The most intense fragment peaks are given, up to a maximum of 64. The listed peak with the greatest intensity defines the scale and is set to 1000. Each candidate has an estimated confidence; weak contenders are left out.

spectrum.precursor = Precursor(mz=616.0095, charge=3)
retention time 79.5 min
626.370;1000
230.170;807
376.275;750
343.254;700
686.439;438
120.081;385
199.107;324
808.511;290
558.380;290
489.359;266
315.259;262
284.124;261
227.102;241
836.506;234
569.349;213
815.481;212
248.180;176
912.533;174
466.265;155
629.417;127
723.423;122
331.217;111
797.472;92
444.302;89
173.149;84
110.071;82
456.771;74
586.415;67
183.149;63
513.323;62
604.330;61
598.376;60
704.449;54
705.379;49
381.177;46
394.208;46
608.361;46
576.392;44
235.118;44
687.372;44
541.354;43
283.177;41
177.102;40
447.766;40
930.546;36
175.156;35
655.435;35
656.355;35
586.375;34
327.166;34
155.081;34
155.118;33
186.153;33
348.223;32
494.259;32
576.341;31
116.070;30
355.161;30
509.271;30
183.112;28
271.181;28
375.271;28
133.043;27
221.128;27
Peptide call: [TMT6plex]-LPEGPLPEGAS[Phospho]LK[TMT6plex]
Estimated confidence: secure
Mods: a TMT 6/10/11-plex tag on the N-terminus, phosphorylation on S11 and a TMT 6/10/11-plex tag on K13
Monoisotopic mass: 1845.0055 Da
Precursor error: +0.7 ppm
Share of listed intensity explained: 75%
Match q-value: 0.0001
Protein: Protein AHNAK2 (AHNAK2, Q8IVF2)
Organism: Homo sapiens
Observed mass: 1845.007 Da
Stretches of unproven order: P2-E3, P7-A10
Ions assigned:
626.370;1000 "b4"
230.170;807 "tag ion"
376.275;750 "y1"
343.254;700 "b1"
686.439;438 "y5-H3PO4"
120.081;385 "?"
199.107;324 "internal PE-CO"
808.511;290 "a6"
558.380;290 "y3-H3PO4"
489.359;266 "y2"
315.259;262 "a1"
284.124;261 "internal PEG"
227.102;241 "internal PE"
836.506;234 "b6"
569.349;213 "b3"
815.481;212 "y6-H3PO4"
248.180;176 "?"
912.533;174 "y7-H3PO4"
466.265;155 "?"
629.417;127 "y4-H3PO4"
723.423;122 "b5"
331.217;111 "?"
797.472;92 "?"
444.302;89 "?"
173.149;84 "?"
110.071;82 "?"
456.771;74 "y7-H3PO4^2+"
586.415;67 "?"
183.149;63 "?"
513.323;62 "?"
604.330;61 "?"
598.376;60 "a4"
704.449;54 "?"
705.379;49 "?"
381.177;46 "internal PEGP"
394.208;46 "?"
608.361;46 "b4-H2O"
576.392;44 "?"
235.118;44 "?"
687.372;44 "?"
541.354;43 "a3"
283.177;41 "?"
177.102;40 "?"
447.766;40 "?"
930.546;36 "?"
175.156;35 "?"
655.435;35 "?"
656.355;35 "y3"
586.375;34 "?"
327.166;34 "?"
155.081;34 "internal GP"
155.118;33 "?"
186.153;33 "?"
348.223;32 "?"
494.259;32 "internal PEGPL"
576.341;31 "?"
116.070;30 "?"
355.161;30 "internal PEGA"
509.271;30 "?"
183.112;28 "?"
271.181;28 "?"
375.271;28 "?"
133.043;27 "?"
221.128;27 "?"

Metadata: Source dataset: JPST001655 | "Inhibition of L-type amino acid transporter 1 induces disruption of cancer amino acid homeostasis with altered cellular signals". The material is from Homo sapiens. Recorded for this sample: material: biliary tract cancer cells; strain: KKU-100; time: 15 min; extract: Fe(III)-IMAC phosphopeptide enrichment. The enzyme used for digestion was trypsin. Recorded on Q Exactive.